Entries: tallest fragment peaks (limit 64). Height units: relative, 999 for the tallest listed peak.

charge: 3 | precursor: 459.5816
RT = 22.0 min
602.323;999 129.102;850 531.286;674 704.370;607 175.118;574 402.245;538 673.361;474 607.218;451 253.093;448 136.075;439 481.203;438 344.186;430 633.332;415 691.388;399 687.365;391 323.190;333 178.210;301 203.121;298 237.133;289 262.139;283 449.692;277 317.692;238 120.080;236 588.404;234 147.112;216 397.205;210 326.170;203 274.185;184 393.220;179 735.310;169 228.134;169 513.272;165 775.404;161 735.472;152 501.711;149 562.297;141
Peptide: VHPLDAAAAEQVR (prob. 99%)
Modifications: none
Matched intensity: 46%
Bond coverage: 9 of 12
Protein: Lipoprotein (MSMEG_6220, A0R5K1)
Species: Mycolicibacterium smegmatis
Measured neutral mass: 1375.723 Da
Fragment annotation: {"602.323": "y5", "531.286": "y4", "704.370": "b7", "175.118": "y1", "402.245": "y3", "673.361": "y6", "633.332": "b6", "237.133": "b2", "397.205": "int PLDA", "326.170": "int PLD", "274.185": "y2", "228.134": "int QV", "513.272": "y4-18", "775.404": "b8", "562.297": "b5"}

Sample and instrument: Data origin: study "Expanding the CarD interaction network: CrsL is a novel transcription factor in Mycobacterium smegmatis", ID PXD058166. Source species: Mycolicibacterium smegmatis. Sample details: material: cells; genotype: CarD-FLAG; treatment: anhydrotetracycline induction; dose: 1 ng/mL anhydrotetracycline; time: stationary phase (24 h); medium: Middlebrook 7H9 with 0.2% glycerol and 0.05% Tween 80; extract: anti-FLAG immunoprecipitation eluate. The digestion used trypsin. Recorded with HCD fragmentation (instrument: Orbitrap Fusion Lumos).